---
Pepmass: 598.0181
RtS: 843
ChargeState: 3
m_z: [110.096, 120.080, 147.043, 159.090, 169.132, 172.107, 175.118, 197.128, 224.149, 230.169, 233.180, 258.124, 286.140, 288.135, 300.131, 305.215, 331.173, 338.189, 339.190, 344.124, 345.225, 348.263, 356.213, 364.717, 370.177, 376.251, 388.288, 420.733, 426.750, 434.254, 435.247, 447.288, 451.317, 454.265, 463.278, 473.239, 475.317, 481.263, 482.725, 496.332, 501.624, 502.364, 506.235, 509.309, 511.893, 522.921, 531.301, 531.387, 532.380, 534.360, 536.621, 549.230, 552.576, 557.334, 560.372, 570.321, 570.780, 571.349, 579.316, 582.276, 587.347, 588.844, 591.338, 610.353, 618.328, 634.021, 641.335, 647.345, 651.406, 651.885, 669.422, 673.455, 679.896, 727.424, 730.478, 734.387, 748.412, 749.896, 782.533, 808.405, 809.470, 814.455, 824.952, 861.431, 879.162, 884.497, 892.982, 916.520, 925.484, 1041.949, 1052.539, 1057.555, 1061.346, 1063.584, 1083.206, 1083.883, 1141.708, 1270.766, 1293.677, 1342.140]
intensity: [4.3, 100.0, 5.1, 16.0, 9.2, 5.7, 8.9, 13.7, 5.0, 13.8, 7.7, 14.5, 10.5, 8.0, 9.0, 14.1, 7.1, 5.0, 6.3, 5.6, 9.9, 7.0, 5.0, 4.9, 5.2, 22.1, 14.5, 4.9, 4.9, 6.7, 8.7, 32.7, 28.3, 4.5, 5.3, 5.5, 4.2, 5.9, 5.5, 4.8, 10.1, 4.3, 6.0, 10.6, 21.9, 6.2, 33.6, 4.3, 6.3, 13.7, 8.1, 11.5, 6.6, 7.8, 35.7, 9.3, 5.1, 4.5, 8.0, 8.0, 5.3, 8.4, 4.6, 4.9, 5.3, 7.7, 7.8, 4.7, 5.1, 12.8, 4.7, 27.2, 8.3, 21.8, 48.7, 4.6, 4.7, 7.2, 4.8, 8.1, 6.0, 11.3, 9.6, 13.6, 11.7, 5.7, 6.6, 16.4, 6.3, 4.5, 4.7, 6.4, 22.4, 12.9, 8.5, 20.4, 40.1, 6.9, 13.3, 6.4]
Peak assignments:
  120.080 imm. F
  730.478 b5
  560.372 b3
  531.301 y4
  447.288 b2
  673.455 b4
  376.251 b1
  727.424 y6
  159.090 imm. W
  305.215 intact tag
  814.455 y7
  286.140 int TSP
  345.225 y3
  175.118 y1
  532.380 a3
Rank 1: (+304.21)-AAILGFTSPVWAVR (confidence 0.99)
Monoisotopic mass: 1791.0368 Da; Bonds covered: 10 of 13; From protein: tRNA (32-2'-O)-methyltransferase regulator THADA (THADA, Q6YHU6); Protein's organism: Homo sapiens

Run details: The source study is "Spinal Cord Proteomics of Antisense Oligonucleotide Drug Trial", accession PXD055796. Species sampled: Homo sapiens. Conditions of this sample: run type: fraction series; material: spinal cord tissue; extract: high-pH reversed-phase peptide fraction; fraction: 49. The enzyme used for digestion was trypsin. Peptides were fragmented with HCD and the spectra were recorded on Orbitrap Astral.